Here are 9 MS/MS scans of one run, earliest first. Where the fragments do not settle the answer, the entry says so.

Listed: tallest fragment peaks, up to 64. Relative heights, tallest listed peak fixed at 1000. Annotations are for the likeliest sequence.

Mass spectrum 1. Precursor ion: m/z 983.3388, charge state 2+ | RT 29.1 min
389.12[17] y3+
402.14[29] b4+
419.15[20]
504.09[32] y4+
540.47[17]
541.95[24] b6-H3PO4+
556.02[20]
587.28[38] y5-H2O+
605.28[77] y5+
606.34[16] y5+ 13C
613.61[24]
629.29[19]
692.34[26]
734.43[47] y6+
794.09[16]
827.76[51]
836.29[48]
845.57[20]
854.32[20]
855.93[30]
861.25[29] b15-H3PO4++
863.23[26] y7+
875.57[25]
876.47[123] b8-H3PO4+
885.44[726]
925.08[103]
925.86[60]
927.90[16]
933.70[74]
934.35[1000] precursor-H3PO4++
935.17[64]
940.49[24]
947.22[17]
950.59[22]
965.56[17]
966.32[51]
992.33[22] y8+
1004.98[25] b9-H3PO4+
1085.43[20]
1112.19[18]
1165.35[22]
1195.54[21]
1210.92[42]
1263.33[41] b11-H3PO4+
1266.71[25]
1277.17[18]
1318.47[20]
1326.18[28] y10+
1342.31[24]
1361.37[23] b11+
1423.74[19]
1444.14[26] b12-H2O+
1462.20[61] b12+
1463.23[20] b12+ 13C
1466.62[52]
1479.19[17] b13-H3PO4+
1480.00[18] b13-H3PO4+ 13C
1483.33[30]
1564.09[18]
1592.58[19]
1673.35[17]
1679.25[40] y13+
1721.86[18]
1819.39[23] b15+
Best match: SAKDS[+79.9663]AS[+79.9663]S[+79.9663]EEETDLEK
Estimated confidence: high, 85%
Alternatives: S[+79.9663]AKDSAS[+79.9663]S[+79.9663]EEETDLEK [very low, 5%]
These differ only in where the modification sits.
Monoisotopic mass: 1964.6578 Da | Bonds covered: 10 of 15 | Organism: Mus musculus

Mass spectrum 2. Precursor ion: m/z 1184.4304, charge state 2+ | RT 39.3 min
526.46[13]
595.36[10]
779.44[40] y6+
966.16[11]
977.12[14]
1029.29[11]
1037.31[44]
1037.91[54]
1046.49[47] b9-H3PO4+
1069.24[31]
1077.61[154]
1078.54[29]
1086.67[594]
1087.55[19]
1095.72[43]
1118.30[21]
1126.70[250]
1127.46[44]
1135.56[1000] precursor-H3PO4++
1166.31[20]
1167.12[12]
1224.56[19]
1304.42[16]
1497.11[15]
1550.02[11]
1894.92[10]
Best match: SRVNS[+79.9663]S[+79.9663]GES[+79.9663]GGESDEFLQSR
Estimated confidence: very low, 25%
Alternatives: S[+79.9663]RVNSS[+79.9663]GES[+79.9663]GGESDEFLQSR [very low, 20%]; S[+79.9663]RVNS[+79.9663]SGES[+79.9663]GGESDEFLQSR [very low, 10%]; SRVNS[+79.9663]S[+79.9663]GESGGES[+79.9663]DEFLQSR [very low, 5%]; another sequence or form [low, 40%]
These differ only in where the modification sits.

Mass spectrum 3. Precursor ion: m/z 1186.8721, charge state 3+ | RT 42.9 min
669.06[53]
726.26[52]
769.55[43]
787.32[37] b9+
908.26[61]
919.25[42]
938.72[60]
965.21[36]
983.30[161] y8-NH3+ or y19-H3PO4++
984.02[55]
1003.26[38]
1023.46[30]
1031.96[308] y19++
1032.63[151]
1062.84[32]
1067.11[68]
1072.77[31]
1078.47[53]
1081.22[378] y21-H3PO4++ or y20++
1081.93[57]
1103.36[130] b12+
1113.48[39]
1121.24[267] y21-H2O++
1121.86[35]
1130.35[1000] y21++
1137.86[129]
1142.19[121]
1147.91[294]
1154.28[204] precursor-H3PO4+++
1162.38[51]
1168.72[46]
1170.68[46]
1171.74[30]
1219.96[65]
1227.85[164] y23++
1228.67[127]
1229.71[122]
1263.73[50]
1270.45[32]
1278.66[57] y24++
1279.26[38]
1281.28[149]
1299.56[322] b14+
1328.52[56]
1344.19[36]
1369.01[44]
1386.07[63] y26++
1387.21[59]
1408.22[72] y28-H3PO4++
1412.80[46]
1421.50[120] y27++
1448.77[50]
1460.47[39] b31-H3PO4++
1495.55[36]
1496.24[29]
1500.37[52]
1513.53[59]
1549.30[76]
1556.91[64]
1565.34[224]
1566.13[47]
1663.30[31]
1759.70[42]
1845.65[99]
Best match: NITTGASAASQTPVPVGPAGGC[+57.0215]ES[+79.9663]PLGSKEDLNS[+79.9663]K via the M+1 peak
Estimated confidence: low, 50%
Alternatives: NITTGASAASQTPVPVGPAGGC[+57.0215]ES[+79.9663]PLGS[+79.9663]KEDLNSK via the M+1 peak [low, 45%]; NITTGASAASQTPVPVGPAGGC[+57.0215]ESPLGS[+79.9663]KEDLNS[+79.9663]K via the M+1 peak [very low, 5%]
These differ only in where the modification sits.
Organism: Mus musculus

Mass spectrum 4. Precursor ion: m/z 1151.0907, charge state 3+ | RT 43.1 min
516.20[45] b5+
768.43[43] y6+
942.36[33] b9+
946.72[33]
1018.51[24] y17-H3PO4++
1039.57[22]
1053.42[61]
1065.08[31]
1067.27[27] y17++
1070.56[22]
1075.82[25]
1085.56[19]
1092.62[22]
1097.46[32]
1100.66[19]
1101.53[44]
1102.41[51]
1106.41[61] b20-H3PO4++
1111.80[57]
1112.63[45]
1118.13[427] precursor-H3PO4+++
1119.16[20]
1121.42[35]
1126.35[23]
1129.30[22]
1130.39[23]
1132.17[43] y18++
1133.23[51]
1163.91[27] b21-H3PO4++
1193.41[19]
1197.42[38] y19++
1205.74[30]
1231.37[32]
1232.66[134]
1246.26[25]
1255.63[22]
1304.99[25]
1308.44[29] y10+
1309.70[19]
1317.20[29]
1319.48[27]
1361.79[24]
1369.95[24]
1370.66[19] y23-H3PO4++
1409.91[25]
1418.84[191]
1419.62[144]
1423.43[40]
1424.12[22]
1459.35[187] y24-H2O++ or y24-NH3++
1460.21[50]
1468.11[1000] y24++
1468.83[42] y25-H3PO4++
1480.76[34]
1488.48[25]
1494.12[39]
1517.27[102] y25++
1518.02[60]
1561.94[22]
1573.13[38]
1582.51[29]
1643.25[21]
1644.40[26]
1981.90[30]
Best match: SAEEVPDDVDMEGNKES[+79.9663]DDS[+79.9663]DEEYDLTEK via the M+1 peak
Estimated confidence: high, 90%
Monoisotopic mass: 3449.2426 Da | Bonds covered: 8 of 28 | Organism: Mus musculus

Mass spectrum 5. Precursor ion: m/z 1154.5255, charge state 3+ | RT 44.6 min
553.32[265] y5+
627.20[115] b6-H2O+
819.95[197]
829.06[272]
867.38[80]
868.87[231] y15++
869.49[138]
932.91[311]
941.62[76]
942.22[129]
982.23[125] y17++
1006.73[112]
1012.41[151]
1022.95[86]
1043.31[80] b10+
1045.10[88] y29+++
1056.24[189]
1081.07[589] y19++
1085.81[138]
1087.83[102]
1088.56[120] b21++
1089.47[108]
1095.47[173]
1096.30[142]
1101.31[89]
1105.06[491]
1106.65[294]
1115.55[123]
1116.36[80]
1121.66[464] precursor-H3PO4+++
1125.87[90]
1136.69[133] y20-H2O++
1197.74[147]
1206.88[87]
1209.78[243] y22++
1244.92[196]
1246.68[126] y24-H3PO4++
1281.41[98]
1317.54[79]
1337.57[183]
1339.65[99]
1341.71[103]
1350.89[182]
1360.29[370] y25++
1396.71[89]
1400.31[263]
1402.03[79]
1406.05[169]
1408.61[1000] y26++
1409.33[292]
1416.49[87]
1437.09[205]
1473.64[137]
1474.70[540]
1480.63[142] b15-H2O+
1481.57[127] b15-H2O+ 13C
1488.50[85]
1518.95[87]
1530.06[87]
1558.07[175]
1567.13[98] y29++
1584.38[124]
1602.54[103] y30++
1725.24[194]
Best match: EQAGQMPETAAGEPTPEPPRTSS[+79.9663]PTS[+79.9663]LPPLAR via the M+1 peak
Estimated confidence: very low, 30%
Alternatives: EQAGQMPETAAGEPTPEPPRTS[+79.9663]S[+79.9663]PTSLPPLAR via the M+1 peak [very low, 25%]; EQAGQMPETAAGEPTPEPPRTS[+79.9663]SPTS[+79.9663]LPPLAR via the M+1 peak [very low, 15%]; EQAGQMPETAAGEPTPEPPRTSS[+79.9663]PT[+79.9663]SLPPLAR via the M+1 peak [very low, 10%]; another sequence or form [very low, 20%]
These differ only in where the modification sits.

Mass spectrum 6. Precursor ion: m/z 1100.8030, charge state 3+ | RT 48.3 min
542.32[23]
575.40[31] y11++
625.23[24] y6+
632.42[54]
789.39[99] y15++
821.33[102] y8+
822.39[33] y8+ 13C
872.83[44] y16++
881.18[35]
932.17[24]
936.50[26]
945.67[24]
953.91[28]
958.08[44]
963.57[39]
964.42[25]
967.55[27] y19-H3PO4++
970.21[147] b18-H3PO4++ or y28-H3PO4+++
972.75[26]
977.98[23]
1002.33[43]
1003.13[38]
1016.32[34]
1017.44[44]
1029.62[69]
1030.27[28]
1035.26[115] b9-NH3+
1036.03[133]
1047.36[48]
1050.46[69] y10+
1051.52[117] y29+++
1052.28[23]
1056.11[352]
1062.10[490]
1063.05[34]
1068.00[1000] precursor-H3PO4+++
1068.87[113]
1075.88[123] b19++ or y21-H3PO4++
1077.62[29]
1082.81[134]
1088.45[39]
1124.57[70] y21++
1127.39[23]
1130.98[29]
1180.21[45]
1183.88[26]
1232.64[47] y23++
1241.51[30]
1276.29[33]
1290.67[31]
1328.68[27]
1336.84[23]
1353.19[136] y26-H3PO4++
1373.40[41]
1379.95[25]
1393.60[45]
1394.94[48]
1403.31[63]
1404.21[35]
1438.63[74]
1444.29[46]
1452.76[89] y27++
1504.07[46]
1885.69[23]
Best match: FFTTGS[+79.9663]DSESESSLS[+79.9663]GEELVTKPVSGNYGK via the M+1 peak
Estimated confidence: low, 50%
Alternatives: FFTTGS[+79.9663]DSESESS[+79.9663]LSGEELVTKPVSGNYGK via the M+1 peak [very low, 15%]; FFTT[+79.9663]GSDSESESSLS[+79.9663]GEELVTKPVSGNYGK via the M+1 peak [very low, 5%]; FFTTGS[+79.9663]DSESES[+79.9663]SLSGEELVTKPVSGNYGK via the M+1 peak [very low, 5%]; another sequence or form [very low, 25%]
These differ only in where the modification sits.

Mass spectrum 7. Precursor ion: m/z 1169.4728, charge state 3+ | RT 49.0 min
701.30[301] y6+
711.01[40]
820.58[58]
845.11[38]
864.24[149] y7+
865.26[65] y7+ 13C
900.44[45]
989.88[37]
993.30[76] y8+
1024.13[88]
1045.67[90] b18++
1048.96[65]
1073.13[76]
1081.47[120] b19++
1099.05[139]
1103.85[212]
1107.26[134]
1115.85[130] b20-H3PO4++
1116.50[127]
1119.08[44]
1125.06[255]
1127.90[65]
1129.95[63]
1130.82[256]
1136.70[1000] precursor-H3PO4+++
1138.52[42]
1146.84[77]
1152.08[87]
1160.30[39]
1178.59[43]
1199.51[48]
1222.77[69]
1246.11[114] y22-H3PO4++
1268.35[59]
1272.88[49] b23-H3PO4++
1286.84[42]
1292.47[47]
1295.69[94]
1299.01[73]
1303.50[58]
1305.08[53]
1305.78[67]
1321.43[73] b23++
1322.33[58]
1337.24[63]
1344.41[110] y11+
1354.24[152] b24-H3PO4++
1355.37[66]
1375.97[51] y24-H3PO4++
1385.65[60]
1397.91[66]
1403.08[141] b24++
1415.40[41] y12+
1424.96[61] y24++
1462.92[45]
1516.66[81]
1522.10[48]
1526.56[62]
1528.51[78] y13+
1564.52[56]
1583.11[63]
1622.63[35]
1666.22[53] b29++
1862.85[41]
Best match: NLNNSNLFS[+79.9663]PVNHDSEDLAS[+79.9663]PSEYPENGER via the M+1 peak
Estimated confidence: low, 60%
Alternatives: NLNNSNLFS[+79.9663]PVNHDSEDLASPS[+79.9663]EYPENGER via the M+1 peak [very low, 20%]; NLNNSNLFSPVNHDS[+79.9663]EDLAS[+79.9663]PSEYPENGER via the M+1 peak [very low, 5%]; another sequence or form [very low, 15%]
These differ only in where the modification sits.
Organism: Mus musculus

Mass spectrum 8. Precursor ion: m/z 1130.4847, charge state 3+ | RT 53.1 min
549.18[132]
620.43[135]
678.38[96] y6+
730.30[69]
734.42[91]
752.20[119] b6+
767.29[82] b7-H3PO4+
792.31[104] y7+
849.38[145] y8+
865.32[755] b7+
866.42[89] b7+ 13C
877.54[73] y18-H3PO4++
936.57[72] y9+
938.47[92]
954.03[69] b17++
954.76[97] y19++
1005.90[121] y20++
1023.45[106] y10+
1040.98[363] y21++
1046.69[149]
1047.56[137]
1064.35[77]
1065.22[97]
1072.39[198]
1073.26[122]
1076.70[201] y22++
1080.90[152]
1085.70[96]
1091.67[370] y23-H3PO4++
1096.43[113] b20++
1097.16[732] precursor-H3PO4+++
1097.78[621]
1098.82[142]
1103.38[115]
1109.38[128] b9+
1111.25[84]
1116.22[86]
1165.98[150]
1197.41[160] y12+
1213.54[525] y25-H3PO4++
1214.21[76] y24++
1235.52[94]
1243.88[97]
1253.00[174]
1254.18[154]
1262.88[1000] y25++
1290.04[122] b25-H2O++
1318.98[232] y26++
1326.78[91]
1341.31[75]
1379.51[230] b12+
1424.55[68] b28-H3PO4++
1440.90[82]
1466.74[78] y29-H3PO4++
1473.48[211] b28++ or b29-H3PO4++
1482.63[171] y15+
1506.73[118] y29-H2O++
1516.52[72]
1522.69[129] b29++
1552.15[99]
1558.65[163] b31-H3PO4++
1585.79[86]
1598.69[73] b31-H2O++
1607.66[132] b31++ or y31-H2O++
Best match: RSDS[+79.9663]PEIPFQAATGS[+79.9663]SDGLDSSSSGNSFVGLR via the M+1 peak
Estimated confidence: low, 45%
Alternatives: RSDS[+79.9663]PEIPFQAATGSS[+79.9663]DGLDSSSSGNSFVGLR via the M+1 peak [very low, 30%]; RS[+79.9663]DSPEIPFQAATGS[+79.9663]SDGLDSSSSGNSFVGLR via the M+1 peak [very low, 10%]; RS[+79.9663]DSPEIPFQAATGSS[+79.9663]DGLDSSSSGNSFVGLR via the M+1 peak [very low, 5%]
These differ only in where the modification sits.

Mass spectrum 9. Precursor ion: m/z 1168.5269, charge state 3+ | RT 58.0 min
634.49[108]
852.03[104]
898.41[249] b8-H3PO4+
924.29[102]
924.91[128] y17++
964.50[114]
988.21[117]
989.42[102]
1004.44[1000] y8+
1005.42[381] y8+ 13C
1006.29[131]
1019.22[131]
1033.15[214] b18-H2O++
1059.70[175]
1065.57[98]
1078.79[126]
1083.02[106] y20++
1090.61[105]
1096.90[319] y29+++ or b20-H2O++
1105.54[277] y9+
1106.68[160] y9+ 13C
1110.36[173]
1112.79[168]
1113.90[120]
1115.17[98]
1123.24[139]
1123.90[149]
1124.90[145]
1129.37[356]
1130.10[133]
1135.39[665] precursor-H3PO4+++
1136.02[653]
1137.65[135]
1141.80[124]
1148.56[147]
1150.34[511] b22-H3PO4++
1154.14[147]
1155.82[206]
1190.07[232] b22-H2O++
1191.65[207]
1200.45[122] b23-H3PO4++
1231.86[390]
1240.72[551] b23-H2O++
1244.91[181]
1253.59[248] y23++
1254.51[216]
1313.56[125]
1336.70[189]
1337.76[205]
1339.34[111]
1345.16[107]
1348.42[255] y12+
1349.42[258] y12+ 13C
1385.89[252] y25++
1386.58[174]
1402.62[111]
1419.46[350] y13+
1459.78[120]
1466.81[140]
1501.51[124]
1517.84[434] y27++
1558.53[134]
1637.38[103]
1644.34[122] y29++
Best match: LTPRPS[+79.9663]PS[+79.9663]PMIESTPMSIAGDATPLLDEM[+15.9949]DR via the M+2 peak
Estimated confidence: low, 50%
Alternatives: LT[+79.9663]PRPSPS[+79.9663]PMIESTPMSIAGDATPLLDEM[+15.9949]DR via the M+2 peak [very low, 10%]; LT[+79.9663]PRPS[+79.9663]PSPMIESTPMSIAGDATPLLDEM[+15.9949]DR via the M+2 peak [very low, 10%]; another sequence or form [very low, 30%]
These differ only in where the modification sits.

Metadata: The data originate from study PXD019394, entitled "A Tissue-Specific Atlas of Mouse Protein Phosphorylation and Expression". The sample originates from Mus musculus. Experimental condition: run type: fraction series; material: testis; extract: phosphopeptides, SCX-IMAC enrichment; fraction: 4. Peptides were produced with trypsin as the protease. MS/MS on LTQ Orbitrap, fragmentation by CID. Fragments were measured at unit resolution, so match them within 0.5 m/z.